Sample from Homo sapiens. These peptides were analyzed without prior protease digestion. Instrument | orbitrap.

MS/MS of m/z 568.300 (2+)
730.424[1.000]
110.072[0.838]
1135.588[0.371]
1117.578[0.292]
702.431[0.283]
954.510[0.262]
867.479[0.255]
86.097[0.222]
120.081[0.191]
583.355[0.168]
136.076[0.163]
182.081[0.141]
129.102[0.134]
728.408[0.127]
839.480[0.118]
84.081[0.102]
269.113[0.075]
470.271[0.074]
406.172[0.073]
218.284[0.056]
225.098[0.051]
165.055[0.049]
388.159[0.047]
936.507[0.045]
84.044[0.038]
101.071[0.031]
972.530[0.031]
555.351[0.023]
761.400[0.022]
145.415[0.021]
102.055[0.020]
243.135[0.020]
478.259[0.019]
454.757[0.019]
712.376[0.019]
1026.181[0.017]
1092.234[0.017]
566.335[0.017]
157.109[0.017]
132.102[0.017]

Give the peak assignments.
y1 = 182.081, y2 = 269.113, y3 = 406.172, b4 = 470.271, b5 = 583.355, b6 = 730.424, b7 = 867.479, b8 = 954.510, y3-18 = 388.159, b5-17 = 566.335, b8-18 = 936.507, a6 = 702.431, prec = 1135.588, int(HS) = 225.098, int(IE) = 243.135, imm(E-18) = 84.044, imm(L/I) = 86.097, imm(E) = 102.055, imm(H) = 110.072, imm(F) = 120.081, imm(Y) = 136.076

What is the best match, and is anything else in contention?
RAIELFHSY (secure)